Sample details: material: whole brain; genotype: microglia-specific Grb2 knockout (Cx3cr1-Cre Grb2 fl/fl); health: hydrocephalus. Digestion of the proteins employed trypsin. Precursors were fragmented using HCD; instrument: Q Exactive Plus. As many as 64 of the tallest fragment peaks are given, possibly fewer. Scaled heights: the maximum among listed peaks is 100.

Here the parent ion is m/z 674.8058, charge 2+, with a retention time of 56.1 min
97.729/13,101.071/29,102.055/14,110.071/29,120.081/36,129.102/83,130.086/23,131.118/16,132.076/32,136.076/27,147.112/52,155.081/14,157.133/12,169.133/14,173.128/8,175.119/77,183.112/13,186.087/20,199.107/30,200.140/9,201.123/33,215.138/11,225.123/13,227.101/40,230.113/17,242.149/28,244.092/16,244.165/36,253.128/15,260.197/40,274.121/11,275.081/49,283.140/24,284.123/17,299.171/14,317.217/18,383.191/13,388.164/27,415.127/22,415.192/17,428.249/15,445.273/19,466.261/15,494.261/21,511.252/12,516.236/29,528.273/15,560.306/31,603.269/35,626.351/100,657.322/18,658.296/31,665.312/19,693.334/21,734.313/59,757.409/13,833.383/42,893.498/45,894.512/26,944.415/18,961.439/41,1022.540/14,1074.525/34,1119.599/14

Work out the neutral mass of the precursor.
The m/z less the proton mass (1.00728), all multiplied by 2, is 1347.597 Da.

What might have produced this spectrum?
{"NC[+57.0215]LQVMSPEDR": 0.99}

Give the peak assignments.
175.119 (y_1), 516.236 (y_4), 603.269 (y_5), 734.313 (y_6), 833.383 (y_7), 961.439 (y_8), 1074.525 (y_9), 275.081 (b_2), 388.164 (b_3), 944.415 (y_8-NH3), 101.071 (imm Q), 102.055 (imm E)

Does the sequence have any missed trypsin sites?
None were missed.

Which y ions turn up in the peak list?
y1, y4, y5, y6, y7, y8 and y9.

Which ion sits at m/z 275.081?
The m/z 275.081 peak is b_2, meaning the first 2 residues (NC), charge 1+.

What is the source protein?
Rab9 effector protein with kelch motifs (Rabepk, Q8VCH5), residues 122 to 132.